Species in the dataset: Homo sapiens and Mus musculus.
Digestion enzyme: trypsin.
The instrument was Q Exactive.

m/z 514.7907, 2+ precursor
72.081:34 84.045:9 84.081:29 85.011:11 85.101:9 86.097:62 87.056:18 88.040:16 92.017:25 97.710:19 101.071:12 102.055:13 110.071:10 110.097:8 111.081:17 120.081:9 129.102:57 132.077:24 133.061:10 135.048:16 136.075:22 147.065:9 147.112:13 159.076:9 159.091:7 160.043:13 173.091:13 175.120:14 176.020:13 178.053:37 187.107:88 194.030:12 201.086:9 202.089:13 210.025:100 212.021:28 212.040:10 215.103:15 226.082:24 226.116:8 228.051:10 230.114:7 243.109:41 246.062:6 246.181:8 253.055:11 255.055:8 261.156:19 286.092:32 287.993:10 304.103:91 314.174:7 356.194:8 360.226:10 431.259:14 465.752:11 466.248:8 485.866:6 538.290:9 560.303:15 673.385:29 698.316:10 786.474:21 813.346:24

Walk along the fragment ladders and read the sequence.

A neutral mass of 1027.567 Da follows from the precursor at m/z 514.7907 with charge 2+.

From a start of water plus a proton (19.018), the y ions read from the C-terminal end:
y1 147.112: +128.094 = K
y2 261.156: +114.044 = N
y3 360.226: +99.070 = V
y4 431.259: +71.033 = A
y5 560.303: +129.044 = E
y6 673.385: +113.082 = L/I
y7 786.474: +113.089 = L/I
What is left from the last y ion to MH+: 242.10 = a gap, perhaps N + Q

b series, reading in from the N-terminus, initial value a proton (1.007):
b2 243.109: +242.102 = a gap, perhaps N + Q
b3 356.194: +113.085 = L/I

The steps fix (242.102 Da)LLEAVNK, where a mass stands for residues that they leave open. Leu and Ile weigh the same, so both are written L.

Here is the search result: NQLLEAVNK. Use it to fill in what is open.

242.102 Da is NQ, whose residues add up to 242.102.
Its calculated mass is 1027.566 Da, and the precursor gives 1027.567.

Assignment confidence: 99%
Annotated peaks: 72.081 imm V | 84.045 imm E-H2O | 84.081 imm K-NH3 | 86.097 imm L/I | 87.056 a_1 | 101.071 imm Q | 102.055 imm E | 129.102 y_1-H2O | 147.112 y_1 | 226.082 b_2-NH3 | 243.109 b_2 | 261.156 y_2 | 314.174 LEA internal | 356.194 b_3 | 360.226 y_3 | 431.259 y_4 | 560.303 y_5 | 673.385 y_6 | 786.474 y_7